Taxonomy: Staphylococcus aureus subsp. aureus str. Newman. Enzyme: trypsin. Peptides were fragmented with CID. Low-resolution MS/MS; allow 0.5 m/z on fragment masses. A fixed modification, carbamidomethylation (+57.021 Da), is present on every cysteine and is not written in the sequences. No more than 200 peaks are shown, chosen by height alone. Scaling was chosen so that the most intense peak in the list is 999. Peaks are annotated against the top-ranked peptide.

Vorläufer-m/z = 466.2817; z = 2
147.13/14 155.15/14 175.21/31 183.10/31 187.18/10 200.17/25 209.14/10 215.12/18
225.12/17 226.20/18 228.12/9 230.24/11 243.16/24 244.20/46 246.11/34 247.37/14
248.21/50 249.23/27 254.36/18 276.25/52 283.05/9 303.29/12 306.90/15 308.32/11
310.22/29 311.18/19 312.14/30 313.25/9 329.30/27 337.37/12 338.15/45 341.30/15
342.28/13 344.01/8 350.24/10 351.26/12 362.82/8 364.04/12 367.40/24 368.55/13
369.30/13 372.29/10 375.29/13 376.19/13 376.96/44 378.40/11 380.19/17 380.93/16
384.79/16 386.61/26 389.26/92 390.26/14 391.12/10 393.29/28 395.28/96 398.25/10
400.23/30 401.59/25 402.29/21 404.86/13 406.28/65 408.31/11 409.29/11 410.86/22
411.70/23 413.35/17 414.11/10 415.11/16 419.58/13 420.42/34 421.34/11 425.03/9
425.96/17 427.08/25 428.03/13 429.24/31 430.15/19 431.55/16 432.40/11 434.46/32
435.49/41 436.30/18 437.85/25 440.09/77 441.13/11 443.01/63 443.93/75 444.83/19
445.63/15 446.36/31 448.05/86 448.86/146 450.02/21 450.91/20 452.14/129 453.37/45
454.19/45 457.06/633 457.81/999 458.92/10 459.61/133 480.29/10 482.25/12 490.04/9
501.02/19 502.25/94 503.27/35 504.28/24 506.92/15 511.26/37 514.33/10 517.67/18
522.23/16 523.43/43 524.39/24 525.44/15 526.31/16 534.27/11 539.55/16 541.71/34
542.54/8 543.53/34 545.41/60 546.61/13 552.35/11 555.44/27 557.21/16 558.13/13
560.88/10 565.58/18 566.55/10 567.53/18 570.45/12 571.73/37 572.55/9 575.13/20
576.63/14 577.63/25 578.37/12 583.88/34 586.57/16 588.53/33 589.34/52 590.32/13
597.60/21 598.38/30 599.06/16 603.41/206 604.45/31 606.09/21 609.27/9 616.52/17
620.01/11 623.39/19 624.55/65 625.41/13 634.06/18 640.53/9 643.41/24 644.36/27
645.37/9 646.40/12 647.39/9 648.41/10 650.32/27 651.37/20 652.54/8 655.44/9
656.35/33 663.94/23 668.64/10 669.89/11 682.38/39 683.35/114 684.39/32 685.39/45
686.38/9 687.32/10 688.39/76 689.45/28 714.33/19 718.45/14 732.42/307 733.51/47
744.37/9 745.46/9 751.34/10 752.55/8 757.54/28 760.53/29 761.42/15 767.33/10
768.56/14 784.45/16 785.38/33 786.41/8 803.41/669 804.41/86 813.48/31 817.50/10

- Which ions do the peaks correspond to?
  y1	175.21
b2-NH3	183.10
b2	200.17
y2	276.25
b3-NH3	312.14
y3	389.26
y3 isotope	390.26
prec-H2O^2	457.06
y4	502.25
y4 isotope	503.27
y5	603.41
y5 isotope	604.45
b6	656.35
y6	732.42
y6 isotope	733.51
b7	757.54
y7	803.41
y7 isotope	804.41

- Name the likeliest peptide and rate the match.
  KAETLLTR, 99%

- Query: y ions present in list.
  y1, y2, y3, y4, y5, y6 and y7.